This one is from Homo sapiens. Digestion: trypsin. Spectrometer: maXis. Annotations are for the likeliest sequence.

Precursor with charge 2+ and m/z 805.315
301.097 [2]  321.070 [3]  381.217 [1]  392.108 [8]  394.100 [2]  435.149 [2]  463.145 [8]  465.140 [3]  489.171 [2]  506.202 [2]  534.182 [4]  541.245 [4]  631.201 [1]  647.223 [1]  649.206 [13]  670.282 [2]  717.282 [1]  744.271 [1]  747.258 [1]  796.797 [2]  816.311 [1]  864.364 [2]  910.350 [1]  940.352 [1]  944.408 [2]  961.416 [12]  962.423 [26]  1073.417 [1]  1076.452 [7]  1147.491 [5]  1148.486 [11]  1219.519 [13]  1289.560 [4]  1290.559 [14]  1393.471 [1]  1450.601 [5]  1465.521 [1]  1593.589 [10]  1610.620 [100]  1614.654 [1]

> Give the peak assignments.
b2 (321.07) | y3 (381.22) | b3 (392.11) | a4 (435.15) | b4 (463.15) | b5 (534.18) | y4 (541.25) | b6-H2O (631.20) | internal H[Carbamidomethyl]EC[Carbamidomethyl]Y (647.22) | b6 (649.21) | y5 (670.28) | precursor-NH3++ (796.80) | y6 (864.36) | b8 (940.35) | y7-NH3 (944.41) | y7 (961.42) | y8 (1076.45) | y9 (1147.49) | y11 (1289.56)

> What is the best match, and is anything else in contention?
{"C[Carbamidomethyl]C[Carbamidomethyl]AAADPH[Carbamidomethyl]EC[Carbamidomethyl]YAK": "very likely"}

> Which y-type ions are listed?
y3, y4, y5, y6, y7, y8, y9 and y11.

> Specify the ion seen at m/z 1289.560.
The identity of the m/z 1289.560 peak is y11: the last 11 residues (AAADPHECYAK), charge 1+.